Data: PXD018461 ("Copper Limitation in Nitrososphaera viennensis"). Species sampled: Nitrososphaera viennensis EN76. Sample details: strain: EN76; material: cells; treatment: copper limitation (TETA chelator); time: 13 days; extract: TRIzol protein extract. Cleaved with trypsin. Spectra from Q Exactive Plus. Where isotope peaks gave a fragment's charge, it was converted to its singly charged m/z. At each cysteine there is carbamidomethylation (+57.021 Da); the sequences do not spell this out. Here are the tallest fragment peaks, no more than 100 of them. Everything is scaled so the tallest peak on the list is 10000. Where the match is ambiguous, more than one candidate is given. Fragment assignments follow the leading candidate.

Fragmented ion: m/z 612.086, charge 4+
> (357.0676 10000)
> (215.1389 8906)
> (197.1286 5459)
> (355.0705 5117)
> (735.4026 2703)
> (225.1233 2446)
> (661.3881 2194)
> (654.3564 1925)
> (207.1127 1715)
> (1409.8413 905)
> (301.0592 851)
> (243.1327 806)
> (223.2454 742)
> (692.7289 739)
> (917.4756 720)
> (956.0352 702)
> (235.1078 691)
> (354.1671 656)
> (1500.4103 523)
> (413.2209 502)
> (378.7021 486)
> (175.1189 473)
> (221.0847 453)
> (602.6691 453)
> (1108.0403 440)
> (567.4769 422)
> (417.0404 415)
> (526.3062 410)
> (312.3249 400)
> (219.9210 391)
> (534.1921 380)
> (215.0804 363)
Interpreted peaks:
175.1189  y(1) +R
413.2209  y(3) +HT
207.1127  y(3)++
526.3062  y(4) +I
654.3564  y(5) +Q
661.3881  y(11)++
243.1327  b(2) +EI
225.1233  b(2)-H2O
354.1671  b(3)-H2O
215.1389  a(2)
Best match: EIEIGVPDRDGRLEVLQIHTR
Certainty: probable
PTMs: none
Intensity explained: 38%